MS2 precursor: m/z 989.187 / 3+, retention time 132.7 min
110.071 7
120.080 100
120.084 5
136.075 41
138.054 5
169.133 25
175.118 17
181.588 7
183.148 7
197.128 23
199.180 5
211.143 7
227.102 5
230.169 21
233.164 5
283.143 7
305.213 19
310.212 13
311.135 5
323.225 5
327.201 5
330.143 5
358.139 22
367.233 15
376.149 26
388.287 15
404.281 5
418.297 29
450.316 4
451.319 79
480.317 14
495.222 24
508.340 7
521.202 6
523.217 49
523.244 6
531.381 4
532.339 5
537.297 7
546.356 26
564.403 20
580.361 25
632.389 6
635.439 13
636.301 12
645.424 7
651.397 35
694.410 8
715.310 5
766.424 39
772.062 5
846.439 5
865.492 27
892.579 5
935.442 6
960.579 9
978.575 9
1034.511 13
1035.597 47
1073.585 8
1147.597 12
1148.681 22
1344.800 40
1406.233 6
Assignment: [+304.2071]-IQPSSQQADFLDALIVC[+57.0215]MDLIQR (prob. 0.90)
Formula: C123[13C]7H214N32[15N]2O40S2
Calculated monoisotopic mass: 2964.5374 Da
Explained intensity: 22%
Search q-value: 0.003
Source protein: X-ray repair cross-complementing protein 5 (Xrcc5, P27641)
Position in protein: 98-120
Observed mass: 2964.539 Da
Order not shown by the fragments: P3-Q7, A8-L14, C17-Q22
Fragment matches:
120.08,imm. F
175.12,y1
305.21,intact tag
418.30,b1
546.36,b2
935.44,y7
1034.51,y8
1073.59,b7
1147.60,y9

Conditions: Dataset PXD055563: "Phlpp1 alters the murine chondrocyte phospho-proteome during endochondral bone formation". Organism: Mus musculus. The sample: material: chondrocytes; extract: total protein (unenriched); fraction: 11. The protease used was trypsin. Mass spectrometer: Orbitrap Fusion Lumos.